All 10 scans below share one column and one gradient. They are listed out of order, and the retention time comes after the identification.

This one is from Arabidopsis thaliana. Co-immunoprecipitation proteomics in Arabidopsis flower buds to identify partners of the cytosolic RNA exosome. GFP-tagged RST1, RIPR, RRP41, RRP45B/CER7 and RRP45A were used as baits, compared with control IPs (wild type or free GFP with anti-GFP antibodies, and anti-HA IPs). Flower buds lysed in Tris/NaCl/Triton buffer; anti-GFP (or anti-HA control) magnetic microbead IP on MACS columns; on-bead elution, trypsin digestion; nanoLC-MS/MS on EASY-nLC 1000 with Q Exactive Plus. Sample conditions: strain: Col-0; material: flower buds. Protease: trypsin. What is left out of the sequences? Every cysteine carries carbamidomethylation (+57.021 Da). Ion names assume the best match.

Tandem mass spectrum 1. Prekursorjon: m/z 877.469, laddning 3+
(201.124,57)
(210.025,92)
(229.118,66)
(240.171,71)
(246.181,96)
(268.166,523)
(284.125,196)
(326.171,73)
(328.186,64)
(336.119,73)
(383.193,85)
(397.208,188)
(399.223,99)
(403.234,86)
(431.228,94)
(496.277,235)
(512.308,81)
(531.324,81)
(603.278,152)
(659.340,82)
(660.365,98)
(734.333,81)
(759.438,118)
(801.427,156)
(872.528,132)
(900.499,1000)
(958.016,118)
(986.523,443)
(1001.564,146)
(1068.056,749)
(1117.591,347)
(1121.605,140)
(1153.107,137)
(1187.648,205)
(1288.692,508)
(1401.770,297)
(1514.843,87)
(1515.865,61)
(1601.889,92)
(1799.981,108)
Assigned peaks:
246.18 y2 +VK
531.32 y4 +RE
660.37 y5 +E
759.44 y6 +V
872.53 y7 +I
1001.56 y8 +E
1187.65 y9 +W
1288.69 y10 +T
1401.77 y11 +I
1514.84 y12 +L
1601.89 y13 +S
1799.98 y15 +PT
900.50 y15^2+
958.02 y16^2+ +D
986.52 y17^2+ +G
1068.06 y18^2+ +Y
1117.59 y19^2+ +V
1153.11 y20^2+ +A
801.43 y21^3+ +P
229.12 b2 +LD
326.17 b3 +P
397.21 b4 +A
496.28 b5 +V
659.34 b6 +Y
201.12 a2
268.17 PAV internal
284.13 DPA internal
336.12 YGD internal
383.19 DPAV internal
399.22 PTSL internal
431.23 PAVY internal
512.31 PTSLI internal
603.28 PAVYGD internal
Match: LDPAVYGDPTSLITWEIVEREVK, 90%
Eluted at 137.1 min

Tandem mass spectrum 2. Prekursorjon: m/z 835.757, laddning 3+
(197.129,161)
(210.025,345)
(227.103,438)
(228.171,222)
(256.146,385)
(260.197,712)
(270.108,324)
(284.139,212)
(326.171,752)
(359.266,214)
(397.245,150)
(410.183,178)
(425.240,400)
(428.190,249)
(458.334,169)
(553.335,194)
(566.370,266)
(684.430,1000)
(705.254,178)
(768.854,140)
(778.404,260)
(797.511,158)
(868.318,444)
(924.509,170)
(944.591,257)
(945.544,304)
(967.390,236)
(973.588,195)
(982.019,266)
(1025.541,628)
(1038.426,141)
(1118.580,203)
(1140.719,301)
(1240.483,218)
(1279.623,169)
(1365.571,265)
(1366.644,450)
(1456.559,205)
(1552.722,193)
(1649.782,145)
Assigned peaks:
260.20 y2 +KL
359.27 y3 +V
458.33 y4 +V
684.43 y6 +PE
797.51 y7 +I
944.59 y8 +F
924.51 y15^2+
982.02 y16^2+ +D
1025.54 y17^2+ +S
1118.58 y18^2+ +W
778.40 y19^3+ +P
270.11 b3 +DGP
1365.57 b11
326.17 PEV internal
425.24 PEVV internal
428.19 GPWS internal
553.34 PEVVK internal
Match: DGPWSDCIDRYPVFIPEVVKL, 99%
Eluted at 138.8 min

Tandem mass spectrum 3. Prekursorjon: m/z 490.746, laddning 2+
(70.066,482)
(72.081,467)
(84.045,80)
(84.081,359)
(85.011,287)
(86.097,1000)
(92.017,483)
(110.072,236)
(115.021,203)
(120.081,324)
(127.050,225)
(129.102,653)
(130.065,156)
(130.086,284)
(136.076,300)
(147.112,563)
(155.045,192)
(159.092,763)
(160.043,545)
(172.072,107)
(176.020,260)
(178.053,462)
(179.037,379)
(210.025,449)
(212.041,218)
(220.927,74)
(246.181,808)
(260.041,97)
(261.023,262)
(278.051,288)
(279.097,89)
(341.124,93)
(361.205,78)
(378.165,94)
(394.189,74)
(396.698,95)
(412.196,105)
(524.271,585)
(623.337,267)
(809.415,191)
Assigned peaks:
147.11 y1 +K
246.18 y2 +V
361.21 y3 +D
524.27 y4 +Y
623.34 y5 +V
809.42 y6 +W
172.07 b2 +GN
129.10 y1-H2O
130.09 y1-NH3
396.70 y6-NH3^2+
155.05 b2-NH3
341.12 b3-NH3
378.17 VYD internal
72.08 immonium V
84.08 immonium K-NH3
136.08 immonium Y
159.09 immonium W
Match: GNWVYDVK, 99%
Eluted at 81.1 min

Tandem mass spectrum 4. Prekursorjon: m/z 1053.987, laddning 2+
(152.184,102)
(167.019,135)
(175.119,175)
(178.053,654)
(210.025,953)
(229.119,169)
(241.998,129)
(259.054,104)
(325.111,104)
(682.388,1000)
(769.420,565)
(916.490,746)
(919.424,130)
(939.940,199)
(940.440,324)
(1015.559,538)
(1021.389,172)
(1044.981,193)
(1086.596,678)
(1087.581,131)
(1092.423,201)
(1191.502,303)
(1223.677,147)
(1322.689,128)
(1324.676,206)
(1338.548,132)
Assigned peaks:
175.12 y1 +R
682.39 y6
769.42 y7 +S
916.49 y8 +F
1015.56 y9 +V
1086.60 y10 +A
939.94 y16^2+
229.12 b2 +EV
1021.39 b8
1092.42 b9 +A
1191.50 b10 +V
1338.55 b11 +F
1044.98 prec-H2O^2+
940.44 y16^2+ isotope
Match: EVYACCTHAVFSPPAIER, 99%
Eluted at 95.8 min

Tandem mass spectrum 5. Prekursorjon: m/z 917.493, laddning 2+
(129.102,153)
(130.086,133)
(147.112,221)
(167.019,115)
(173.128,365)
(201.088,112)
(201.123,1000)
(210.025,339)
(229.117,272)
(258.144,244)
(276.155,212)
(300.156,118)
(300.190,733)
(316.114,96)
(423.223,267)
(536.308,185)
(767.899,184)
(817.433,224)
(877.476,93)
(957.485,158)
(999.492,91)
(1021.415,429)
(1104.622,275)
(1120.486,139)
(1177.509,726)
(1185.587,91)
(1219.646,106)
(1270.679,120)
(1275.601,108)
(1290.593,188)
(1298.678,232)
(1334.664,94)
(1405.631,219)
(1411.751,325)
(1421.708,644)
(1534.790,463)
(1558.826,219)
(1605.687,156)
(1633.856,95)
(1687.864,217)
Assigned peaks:
147.11 y1 +K
276.16 y2 +E
423.22 y3 +F
536.31 y4 +L
877.48 y7 +PMI
1104.62 y9 +AR
1219.65 y10 +D
1334.66 y11 +D
1421.71 y12 +S
1534.79 y13 +I
767.90 y13^2+
1633.86 y14 +V
817.43 y14^2+
201.12 b2 +SL
300.19 b3 +V
1185.59 b11
1298.68 b12 +I
1411.75 b13 +L
1558.83 b14 +F
1687.86 b15 +E
129.10 y1-H2O
130.09 y1-NH3
258.14 y2-H2O
173.13 a2
1270.68 a12
Match: SLVISDDARPMILFEK, 99%
Eluted at 124.6 min

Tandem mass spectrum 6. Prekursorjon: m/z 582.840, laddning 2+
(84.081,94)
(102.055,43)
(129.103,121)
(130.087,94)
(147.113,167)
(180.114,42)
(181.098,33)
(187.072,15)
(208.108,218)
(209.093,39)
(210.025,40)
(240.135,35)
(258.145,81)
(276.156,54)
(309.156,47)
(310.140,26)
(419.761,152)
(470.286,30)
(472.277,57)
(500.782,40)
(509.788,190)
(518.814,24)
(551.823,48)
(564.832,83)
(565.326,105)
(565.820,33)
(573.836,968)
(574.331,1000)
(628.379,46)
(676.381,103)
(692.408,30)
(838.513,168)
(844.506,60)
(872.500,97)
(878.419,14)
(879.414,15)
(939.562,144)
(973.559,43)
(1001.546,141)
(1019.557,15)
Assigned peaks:
147.11 y1 +K
276.16 y2 +E
472.28 y4 +PV
628.38 y5 +R
838.51 y7 +PL
419.76 y7^2+
939.56 y8 +T
470.29 y8^2+
518.81 y9^2+ +P
509.79 b9^2+
129.10 y1-H2O
130.09 y1-NH3
258.15 y2-H2O
208.11 b2-H2O
209.09 b2-NH3
309.16 b3-H2O
310.14 b3-NH3
676.38 b6-NH3
872.50 b8-NH3
1001.55 b9-NH3
500.78 b9-H2O^2+
573.84 prec-H2O^2+
574.33 prec-NH3^2+
692.41 PLRPVE internal
84.08 immonium K-NH3
102.06 immonium E
Match: QPTPLRPVEK, 99%
Eluted at 39.0 min

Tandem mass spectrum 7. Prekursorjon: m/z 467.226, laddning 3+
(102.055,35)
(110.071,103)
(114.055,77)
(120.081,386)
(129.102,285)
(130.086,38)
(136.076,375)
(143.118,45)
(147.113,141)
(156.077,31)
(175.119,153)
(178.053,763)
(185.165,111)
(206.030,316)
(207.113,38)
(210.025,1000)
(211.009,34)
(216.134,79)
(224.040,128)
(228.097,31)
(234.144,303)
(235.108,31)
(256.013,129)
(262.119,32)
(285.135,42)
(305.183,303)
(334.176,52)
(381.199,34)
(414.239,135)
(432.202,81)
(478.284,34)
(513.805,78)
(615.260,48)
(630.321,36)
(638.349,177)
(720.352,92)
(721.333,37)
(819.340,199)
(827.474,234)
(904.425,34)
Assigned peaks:
147.11 y1 +K
234.14 y2 +S
305.18 y3 +A
638.35 y6 +GLY
432.20 b3 +FFH
819.34 b8
129.10 y1-H2O
130.09 y1-NH3
216.13 y2-H2O
615.26 b6-H2O
334.18 GLY internal
102.06 immonium E
110.07 immonium H
120.08 immonium F
136.08 immonium Y
Match: FFHGGSEGLYASK, 99%
Eluted at 69.1 min

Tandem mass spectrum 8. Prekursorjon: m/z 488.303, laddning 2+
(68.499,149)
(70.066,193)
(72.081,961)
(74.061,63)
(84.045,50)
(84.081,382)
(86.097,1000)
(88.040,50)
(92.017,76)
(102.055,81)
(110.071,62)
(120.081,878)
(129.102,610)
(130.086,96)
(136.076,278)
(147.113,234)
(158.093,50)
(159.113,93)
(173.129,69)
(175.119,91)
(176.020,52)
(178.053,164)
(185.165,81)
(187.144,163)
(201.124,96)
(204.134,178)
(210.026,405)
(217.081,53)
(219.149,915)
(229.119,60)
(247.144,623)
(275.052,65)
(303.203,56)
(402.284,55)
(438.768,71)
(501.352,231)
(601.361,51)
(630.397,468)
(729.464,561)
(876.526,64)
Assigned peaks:
147.11 y1 +K
402.28 y3 +VR
501.35 y4 +V
630.40 y5 +E
729.46 y6 +V
876.53 y7 +F
438.77 y7^2+
247.14 b2 +VF
129.10 y1-H2O
130.09 y1-NH3
219.15 a2
201.12 VE-CO internal
229.12 VE internal
72.08 immonium V
84.05 immonium E-H2O
84.08 immonium K-NH3
102.06 immonium E
120.08 immonium F
Match: VFVEVVRK, 99%
Eluted at 53.7 min

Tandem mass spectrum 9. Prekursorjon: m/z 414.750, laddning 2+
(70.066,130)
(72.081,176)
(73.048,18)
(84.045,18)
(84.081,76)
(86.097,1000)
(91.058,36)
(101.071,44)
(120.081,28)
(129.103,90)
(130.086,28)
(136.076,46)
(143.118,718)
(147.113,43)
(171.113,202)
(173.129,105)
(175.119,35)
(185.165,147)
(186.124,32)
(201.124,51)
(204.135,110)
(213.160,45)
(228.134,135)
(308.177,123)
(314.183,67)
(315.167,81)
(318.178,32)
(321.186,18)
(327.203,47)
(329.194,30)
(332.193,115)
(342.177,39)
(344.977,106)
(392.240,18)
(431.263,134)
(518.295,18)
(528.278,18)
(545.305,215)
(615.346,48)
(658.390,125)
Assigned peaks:
147.11 y1 +K
204.14 y2 +G
332.19 y3 +Q
431.26 y4 +V
545.31 y5 +N
658.39 y6 +L
171.11 b2 +GL
129.10 y1-H2O
130.09 y1-NH3
186.12 y2-H2O
314.18 y3-H2O
315.17 y3-NH3
528.28 y5-NH3
321.19 y6-NH3^2+
143.12 a2
228.13 LN internal
327.20 LNV internal
342.18 NVQ internal
72.08 immonium V
84.05 immonium Q-NH3
84.08 immonium K-NH3
86.10 immonium L/I
101.07 immonium Q
Match: GLLNVQGK, 99%
Eluted at 59.0 min

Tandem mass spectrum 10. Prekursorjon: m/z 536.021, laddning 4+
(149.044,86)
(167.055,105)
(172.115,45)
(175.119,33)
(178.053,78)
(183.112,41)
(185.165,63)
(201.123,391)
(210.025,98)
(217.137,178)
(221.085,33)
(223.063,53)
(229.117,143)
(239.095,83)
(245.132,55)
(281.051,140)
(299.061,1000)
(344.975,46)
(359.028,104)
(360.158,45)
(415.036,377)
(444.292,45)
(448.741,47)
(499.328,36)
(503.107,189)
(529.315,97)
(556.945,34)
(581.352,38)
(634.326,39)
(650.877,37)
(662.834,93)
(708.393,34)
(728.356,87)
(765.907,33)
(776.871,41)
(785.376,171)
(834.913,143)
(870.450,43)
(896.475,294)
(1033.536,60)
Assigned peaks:
175.12 y1 +R
444.29 y4 +GVL
581.35 y5 +H
896.48 y8 +PSM
448.74 y8^2+
1033.54 y9 +H
634.33 y11^2+ +PH
662.83 y12^2+ +G
728.36 y13^2+ +M
785.38 y14^2+ +N
834.91 y15^2+ +V
556.95 y15^3+
229.12 b2 +DL
360.16 b3 +M
776.87 y14-NH3^2+
201.12 a2
Match: DLMIVNMGPHHPSMHGVLR, 99%
Eluted at 116.1 min